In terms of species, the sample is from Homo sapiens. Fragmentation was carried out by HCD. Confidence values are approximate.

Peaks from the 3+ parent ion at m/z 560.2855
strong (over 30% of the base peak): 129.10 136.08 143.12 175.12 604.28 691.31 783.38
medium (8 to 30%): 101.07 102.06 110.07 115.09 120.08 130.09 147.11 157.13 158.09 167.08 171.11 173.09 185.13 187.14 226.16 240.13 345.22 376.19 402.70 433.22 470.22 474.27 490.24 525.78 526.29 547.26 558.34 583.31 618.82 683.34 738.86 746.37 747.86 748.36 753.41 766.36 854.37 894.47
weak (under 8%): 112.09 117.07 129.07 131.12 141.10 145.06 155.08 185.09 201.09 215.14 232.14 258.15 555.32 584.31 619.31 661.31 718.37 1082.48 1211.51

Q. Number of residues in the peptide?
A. Residue count: 14.

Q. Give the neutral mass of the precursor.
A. With 1.00728 as the proton mass, (m/z − 1.00728) × 3 = 1677.835 Da.

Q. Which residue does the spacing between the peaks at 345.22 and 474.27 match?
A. Measured gap 129.05 versus residue mass 129.04: a match to glutamate (E).

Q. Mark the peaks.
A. {"102.06": "imm. E", "112.09": "imm. R-NH3", "136.08": "imm. Y", "157.13": "a2", "158.09": "y1-NH3", "175.12": "y1", "185.13": "b2", "345.22": "y3", "474.27": "y4", "525.78": "y8++", "526.29": "y8++ M+1", "618.82": "y10++", "683.34": "y11++", "738.86": "y12-H2O++", "747.86": "y12++", "748.36": "y6-H2O", "783.38": "y13++", "894.47": "y7"}

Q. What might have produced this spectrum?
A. IAEEADRKYEEVAR
Chance of being right: 99%

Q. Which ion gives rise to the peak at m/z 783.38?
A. The ion y13++ gives the peak at m/z 783.38; it corresponds to the last 13 residues (AEEADRKYEEVAR), charge 2+.

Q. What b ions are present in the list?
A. b2.

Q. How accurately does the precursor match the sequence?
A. The computed m/z is 560.2847; the error is therefore +1.5 ppm.